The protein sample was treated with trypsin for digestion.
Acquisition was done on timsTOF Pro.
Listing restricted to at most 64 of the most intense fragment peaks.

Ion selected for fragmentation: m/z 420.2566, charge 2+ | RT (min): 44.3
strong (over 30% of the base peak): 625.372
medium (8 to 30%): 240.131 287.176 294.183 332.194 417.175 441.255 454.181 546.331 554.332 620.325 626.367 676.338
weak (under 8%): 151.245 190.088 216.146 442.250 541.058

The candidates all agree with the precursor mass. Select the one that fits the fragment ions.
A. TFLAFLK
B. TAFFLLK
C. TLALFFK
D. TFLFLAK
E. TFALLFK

Candidate C, TLALFFK. A count of matched b and y ions gives 0 for A, 0 for B, 5 for C, 0 for D and 2 for E.

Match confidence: 99%
Fragment ions: [(294.183, "y2"), (441.255, "y3"), (546.331, "b5"), (554.332, "y4"), (625.372, "y5")]